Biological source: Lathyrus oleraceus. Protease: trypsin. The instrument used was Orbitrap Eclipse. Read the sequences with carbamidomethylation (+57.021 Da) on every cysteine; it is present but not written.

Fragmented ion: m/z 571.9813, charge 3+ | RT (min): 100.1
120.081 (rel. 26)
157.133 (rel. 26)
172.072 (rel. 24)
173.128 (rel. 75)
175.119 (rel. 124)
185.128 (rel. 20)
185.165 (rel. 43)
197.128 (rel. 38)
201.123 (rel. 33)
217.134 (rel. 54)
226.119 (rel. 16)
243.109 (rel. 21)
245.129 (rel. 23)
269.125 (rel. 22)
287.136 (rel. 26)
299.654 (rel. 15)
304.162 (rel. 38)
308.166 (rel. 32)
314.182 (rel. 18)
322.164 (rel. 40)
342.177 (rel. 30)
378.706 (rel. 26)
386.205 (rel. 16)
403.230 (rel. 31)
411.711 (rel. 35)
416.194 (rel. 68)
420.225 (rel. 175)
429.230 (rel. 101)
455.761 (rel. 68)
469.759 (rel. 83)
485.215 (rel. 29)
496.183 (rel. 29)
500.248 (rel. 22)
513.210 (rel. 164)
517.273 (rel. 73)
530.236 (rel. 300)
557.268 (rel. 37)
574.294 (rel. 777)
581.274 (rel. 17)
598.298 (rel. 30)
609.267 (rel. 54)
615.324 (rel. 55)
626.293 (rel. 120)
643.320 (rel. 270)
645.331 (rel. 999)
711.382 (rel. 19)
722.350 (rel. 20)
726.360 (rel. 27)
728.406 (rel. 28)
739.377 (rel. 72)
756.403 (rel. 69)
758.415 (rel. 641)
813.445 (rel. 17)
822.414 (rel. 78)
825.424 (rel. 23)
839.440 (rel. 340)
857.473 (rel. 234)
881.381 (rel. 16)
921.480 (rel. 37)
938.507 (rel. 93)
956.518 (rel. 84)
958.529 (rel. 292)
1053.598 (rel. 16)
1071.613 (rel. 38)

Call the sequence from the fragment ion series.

Precursor neutral mass is 1712.922 Da (m/z 571.9813, charge state 3+).

From a start of water plus a proton (19.018), the y ions read from the C-terminal end:
y1 175.119: +156.101 = R
y2 304.162: +129.043 = E
y3 403.230: +99.068 = V
y4 517.273: +114.043 = N
y5 574.294: +57.021 = G
y6 645.331: +71.037 = A
y7 758.415: +113.084 = L/I
y9 958.529: +200.114 = a gap that could be L/I + S, or T + V
y10 1071.613: +113.084 = L/I
From: last y ion; to: whole peptide (MH+); difference: 642.32 = an unassigned stretch

b ions, from the N-terminus, starting at a proton (1.007):
b2 245.129: +244.122 = a gap that could be F + P, or L/I + M
b4 416.194: +171.065 = a gap that could be G + N
b5 530.236: +114.042 = N
b6 643.320: +113.084 = L/I
b7 756.403: +113.083 = L/I
b9 956.518: +200.115 = a gap that could be L/I + S, or T + V

These steps get as far as <244.122><171.065>NLL<200.115>LAGNVER, leaving the gaps open. Read L as L or I.

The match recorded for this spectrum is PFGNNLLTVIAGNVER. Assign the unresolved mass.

The gap of 244.122 is PF, calculated 244.121.
The gap of 171.065 is GN, calculated 171.064.
The gap of 200.115 is TV, calculated 200.116.
Whole peptide: calculated 1712.921 Da, measured 1712.922.

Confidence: confident, 99%
Assignments: {"175.119": "y1", "304.162": "y2", "403.230": "y3", "517.273": "y4", "574.294": "y5", "645.331": "y6", "758.415": "y7", "958.529": "y9", "1071.613": "y10", "245.129": "b2", "416.194": "b4", "530.236": "b5", "643.320": "b6", "756.403": "b7", "956.518": "b9", "287.136": "y2-NH3", "386.205": "y3-NH3", "500.248": "y4-NH3", "557.268": "y5-NH3", "1053.598": "y10-H2O", "513.210": "b5-NH3", "626.293": "b6-NH3", "739.377": "b7-NH3", "839.440": "b8-H2O", "938.507": "b9-H2O", "217.134": "a2", "615.324": "a6", "728.406": "a7", "857.473": "precursor++", "157.133": "internal IA-CO", "172.072": "internal GN", "173.128": "internal TV-CO", "185.128": "internal IA", "201.123": "internal TV", "243.109": "internal AGN", "342.177": "internal NNL", "120.081": "imm(F)"}